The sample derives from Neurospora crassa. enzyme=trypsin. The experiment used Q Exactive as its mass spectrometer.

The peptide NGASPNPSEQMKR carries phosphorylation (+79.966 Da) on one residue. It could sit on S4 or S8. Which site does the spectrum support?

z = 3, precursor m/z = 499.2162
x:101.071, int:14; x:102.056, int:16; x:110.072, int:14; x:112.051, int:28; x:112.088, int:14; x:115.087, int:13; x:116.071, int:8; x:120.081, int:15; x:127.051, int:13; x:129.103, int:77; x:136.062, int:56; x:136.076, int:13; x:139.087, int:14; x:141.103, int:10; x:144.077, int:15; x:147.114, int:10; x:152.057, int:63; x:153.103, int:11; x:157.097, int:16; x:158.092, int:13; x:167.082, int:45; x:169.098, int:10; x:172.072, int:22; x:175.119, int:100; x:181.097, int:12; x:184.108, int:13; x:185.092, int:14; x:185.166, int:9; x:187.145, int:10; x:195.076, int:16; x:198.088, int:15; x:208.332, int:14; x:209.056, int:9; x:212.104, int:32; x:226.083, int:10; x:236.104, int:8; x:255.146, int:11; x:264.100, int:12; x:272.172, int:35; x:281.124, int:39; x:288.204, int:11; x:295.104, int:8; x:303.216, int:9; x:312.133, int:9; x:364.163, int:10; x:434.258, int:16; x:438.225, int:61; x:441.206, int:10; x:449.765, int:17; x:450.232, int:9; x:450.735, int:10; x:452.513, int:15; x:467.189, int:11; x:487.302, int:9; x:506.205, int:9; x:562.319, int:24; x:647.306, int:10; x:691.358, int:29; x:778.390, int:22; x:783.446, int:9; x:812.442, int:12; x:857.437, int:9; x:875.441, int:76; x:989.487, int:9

The peptide is NGAS(ph)PNPSEQMKR; the site is S4. The evidence from y7^2 at 438.225, y6 at 778.390 and y7 at 875.441 fits S4 and not S8.

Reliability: 99%
Fragment annotation: 101.071 (imm Q), 102.056 (imm E), 112.088 (imm R-NH3), 144.077 (a2), 158.092 (y1-NH3), 172.072 (b2), 175.119 (y1), 226.083 (b3-NH3), 303.216 (y2), 312.133 (b4-H3PO4), 434.258 (y3), 438.225 (y7^2), 562.319 (y4), 691.358 (y5), 778.390 (y6), 857.437 (y7-H2O), 875.441 (y7), 989.487 (y8)